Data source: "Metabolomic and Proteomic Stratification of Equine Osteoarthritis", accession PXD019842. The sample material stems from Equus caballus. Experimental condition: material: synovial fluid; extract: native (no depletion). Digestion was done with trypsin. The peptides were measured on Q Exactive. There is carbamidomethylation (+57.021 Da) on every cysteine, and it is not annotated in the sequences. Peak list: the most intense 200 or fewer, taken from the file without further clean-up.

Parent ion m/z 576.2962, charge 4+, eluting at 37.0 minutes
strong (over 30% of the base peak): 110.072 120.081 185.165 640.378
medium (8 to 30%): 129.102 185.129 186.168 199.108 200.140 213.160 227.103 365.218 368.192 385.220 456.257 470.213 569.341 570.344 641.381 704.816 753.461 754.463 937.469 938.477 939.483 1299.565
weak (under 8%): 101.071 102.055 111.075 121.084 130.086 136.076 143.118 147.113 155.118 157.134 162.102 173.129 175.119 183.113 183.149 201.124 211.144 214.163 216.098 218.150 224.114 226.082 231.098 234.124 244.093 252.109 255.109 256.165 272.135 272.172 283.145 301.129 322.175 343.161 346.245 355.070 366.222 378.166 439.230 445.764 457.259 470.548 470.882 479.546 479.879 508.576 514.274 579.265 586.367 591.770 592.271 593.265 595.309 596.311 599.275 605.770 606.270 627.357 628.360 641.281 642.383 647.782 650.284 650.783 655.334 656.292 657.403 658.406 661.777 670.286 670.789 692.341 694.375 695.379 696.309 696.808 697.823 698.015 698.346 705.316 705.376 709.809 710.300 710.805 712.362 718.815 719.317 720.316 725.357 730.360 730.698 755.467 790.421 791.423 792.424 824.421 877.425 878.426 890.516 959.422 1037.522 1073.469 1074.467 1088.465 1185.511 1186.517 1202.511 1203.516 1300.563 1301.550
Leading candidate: unassigned